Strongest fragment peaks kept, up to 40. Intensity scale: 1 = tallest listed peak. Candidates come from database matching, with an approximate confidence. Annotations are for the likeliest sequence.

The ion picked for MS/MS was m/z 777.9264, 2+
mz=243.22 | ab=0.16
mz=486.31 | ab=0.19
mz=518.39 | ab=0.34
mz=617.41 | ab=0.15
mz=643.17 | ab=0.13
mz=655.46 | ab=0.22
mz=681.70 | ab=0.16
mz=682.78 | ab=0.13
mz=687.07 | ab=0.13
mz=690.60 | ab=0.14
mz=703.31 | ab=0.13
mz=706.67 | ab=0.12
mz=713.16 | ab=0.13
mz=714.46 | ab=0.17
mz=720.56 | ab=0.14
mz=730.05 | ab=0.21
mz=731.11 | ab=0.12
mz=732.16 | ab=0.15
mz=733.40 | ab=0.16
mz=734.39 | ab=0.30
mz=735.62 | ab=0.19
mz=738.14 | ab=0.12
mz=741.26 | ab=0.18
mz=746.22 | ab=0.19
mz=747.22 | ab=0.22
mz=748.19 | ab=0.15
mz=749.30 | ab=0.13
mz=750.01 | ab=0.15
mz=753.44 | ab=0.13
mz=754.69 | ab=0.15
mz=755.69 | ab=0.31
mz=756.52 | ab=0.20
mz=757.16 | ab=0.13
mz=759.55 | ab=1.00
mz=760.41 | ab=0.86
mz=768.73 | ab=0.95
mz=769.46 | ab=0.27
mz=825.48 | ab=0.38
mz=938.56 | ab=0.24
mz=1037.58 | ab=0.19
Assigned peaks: y4 = 518.39; y5 +H = 655.46; y7 +GL = 825.48; y8 +L = 938.56; b6 = 617.41; b10 = 1037.58; b5-H2O = 486.31; precursor-H2O++ = 768.73
Candidates:
1) [Gln->pyro-Glu]-QSASFILGLHPFVR | very strong
Modifications: cyclisation to pyroglutamate on the N-terminus; Monoisotopic mass: 1553.8354 Da; Bond coverage: 4 of 13; Precursor neutral mass: 1553.838 Da; Residues whose order the peaks leave open: Q1-I6, G8-L9, P11-R14

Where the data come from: The sample: run type: standard; material: synthetic tryptic peptide pool. Instrument = Orbitrap Fusion ETD; fragmentation = CID. The fragment scans are low resolution (about ±0.5 m/z). The sample consists of synthetic peptides.